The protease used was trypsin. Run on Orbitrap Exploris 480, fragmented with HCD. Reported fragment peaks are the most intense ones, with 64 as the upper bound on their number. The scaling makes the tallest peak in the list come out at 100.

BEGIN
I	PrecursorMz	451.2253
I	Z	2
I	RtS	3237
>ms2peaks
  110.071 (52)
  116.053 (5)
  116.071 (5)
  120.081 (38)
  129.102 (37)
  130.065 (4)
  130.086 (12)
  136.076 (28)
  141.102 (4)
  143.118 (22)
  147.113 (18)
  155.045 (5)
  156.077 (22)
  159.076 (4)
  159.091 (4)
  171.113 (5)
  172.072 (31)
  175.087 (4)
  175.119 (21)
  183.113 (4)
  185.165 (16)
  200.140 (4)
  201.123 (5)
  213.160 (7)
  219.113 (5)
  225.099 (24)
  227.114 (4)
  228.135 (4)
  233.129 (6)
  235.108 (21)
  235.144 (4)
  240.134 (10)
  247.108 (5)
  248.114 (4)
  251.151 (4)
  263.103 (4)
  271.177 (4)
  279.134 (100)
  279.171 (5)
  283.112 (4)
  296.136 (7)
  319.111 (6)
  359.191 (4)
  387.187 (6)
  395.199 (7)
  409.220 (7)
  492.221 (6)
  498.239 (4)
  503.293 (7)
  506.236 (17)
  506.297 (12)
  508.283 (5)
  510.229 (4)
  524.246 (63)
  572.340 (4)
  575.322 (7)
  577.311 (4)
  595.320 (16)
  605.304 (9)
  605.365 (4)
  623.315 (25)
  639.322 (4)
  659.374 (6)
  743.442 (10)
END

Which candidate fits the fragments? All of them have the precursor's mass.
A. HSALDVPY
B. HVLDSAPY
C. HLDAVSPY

Which one? A, HSALDVPY. Number of matched b and y ions: 6 for A, 3 for B and 4 for C.

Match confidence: 0.95
Assigned peaks: [(110.07, "immonium H"), (136.08, "immonium Y"), (159.08, "internal-SA"), (225.10, "b2"), (279.13, "y2"), (296.14, "b3"), (387.19, "internal-SALD"), (409.22, "b4"), (506.24, "b5-H2O"), (524.25, "b5"), (595.32, "a6"), (605.30, "b6-H2O"), (623.32, "b6")]